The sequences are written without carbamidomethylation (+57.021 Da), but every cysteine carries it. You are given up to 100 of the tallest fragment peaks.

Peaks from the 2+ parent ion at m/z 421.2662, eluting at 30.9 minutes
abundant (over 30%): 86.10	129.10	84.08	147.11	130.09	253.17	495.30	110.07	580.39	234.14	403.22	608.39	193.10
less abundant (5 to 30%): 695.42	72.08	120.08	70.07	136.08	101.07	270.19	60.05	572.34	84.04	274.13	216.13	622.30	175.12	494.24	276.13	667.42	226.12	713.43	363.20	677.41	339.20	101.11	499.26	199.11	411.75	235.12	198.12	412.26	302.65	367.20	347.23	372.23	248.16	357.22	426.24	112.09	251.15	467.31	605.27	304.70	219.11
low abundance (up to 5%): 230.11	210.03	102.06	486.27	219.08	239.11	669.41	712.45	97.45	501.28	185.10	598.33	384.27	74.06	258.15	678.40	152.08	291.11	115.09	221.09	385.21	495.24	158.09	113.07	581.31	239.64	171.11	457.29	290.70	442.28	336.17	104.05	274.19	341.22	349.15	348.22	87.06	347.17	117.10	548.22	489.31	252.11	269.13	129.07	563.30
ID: IRPQLSK
Confidence in the match: medium
Competing matches: none close
Measured neutral mass: 840.518 Da
Fragment ions: {"imm. L/I": 86.10, "y1-H2O": 129.10, "imm. K-NH3": 84.08, "y1": 147.11, "y1-NH3": 130.09, "b2-NH3": 253.17, "b4": 495.30, "a5": 580.39, "y2": 234.14, "b5": 608.39, "b6": 695.42, "imm. P": 70.07, "imm. Q": 101.07, "b2": 270.19, "imm. S": 60.05, "y5": 572.34, "imm. Q-NH3": 84.04, "y2-H2O": 216.13, "a6": 667.42, "PQ internal": 226.12, "b6-H2O": 677.41, "PQL internal": 339.20, "imm. K": 101.11, "PQ-CO internal": 198.12, "precursor-H2O++": 412.26, "y3": 347.23, "b4++": 248.16, "PQLS internal": 426.24, "imm. R-NH3": 112.09, "a4": 467.31, "b5++": 304.70, "b4-NH3++": 239.64, "b6++": 348.22}

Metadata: The sample comes from Mus musculus. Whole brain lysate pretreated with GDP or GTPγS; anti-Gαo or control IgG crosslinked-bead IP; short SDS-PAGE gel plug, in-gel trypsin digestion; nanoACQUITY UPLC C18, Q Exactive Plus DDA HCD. Sample conditions: material: whole brain lysate immunoprecipitate; treatment: control IgG IP; extract: gel plug in-gel tryptic digest. Digest: trypsin. Instrument of acquisition: Q Exactive Plus.